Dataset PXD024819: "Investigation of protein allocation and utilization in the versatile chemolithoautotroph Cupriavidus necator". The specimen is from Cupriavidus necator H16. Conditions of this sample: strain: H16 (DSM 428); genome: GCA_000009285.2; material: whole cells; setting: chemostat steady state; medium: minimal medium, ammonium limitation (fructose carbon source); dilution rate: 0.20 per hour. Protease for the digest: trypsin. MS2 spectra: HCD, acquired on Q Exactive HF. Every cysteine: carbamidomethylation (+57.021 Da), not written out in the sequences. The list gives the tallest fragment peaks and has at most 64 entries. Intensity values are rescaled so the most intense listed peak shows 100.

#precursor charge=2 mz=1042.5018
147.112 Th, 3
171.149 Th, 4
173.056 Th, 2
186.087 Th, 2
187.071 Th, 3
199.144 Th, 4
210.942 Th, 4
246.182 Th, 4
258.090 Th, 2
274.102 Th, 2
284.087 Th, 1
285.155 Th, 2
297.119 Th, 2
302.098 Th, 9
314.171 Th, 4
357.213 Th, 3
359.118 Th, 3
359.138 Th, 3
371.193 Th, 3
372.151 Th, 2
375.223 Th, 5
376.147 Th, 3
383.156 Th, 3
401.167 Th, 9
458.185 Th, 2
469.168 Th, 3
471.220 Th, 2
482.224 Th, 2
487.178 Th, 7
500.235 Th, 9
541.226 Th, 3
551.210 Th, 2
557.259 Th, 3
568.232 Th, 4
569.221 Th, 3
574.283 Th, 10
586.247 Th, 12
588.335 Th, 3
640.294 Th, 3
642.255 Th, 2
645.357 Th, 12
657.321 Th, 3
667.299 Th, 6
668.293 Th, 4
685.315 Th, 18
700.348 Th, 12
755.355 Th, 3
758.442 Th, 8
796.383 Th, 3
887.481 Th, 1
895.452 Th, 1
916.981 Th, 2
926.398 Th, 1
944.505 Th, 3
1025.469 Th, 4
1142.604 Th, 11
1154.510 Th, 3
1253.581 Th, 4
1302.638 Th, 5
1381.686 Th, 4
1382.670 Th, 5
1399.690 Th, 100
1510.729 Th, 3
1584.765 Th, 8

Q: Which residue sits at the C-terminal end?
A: K = lysine.

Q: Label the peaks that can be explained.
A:
ion	m/z
y1	147.112
y2	246.182
y3	375.223
y5	588.335
y6	645.357
y7	758.442
y8	887.481
y9	944.505
y11	1142.604
y12	1302.638
y13	1399.690
y13++	700.348
y15	1584.765
b2	199.144
b3	314.171
b4	371.193
b5	500.235
b6	557.259
b7	685.315
y3-H2O	357.213
y13-H2O	1381.686
y13-NH3	1382.670
y14-NH3	1510.729
b5-H2O	482.224
b7-H2O	667.299
b7-NH3	668.293
a2	171.149
a7	657.321
DG internal	173.056
GQ internal	186.087
GE internal	187.071
PC internal	258.090
DGE-H2O internal	284.087
IGN internal	285.155
DGE internal	302.098
DGEG internal	359.118
PCT internal	359.138
GEGQ internal	372.151
VDGE internal	401.167
PCTPGE internal	642.255

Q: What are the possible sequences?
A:
* VVDGEGQPCTPGEIGNVEVK (confidence 99%)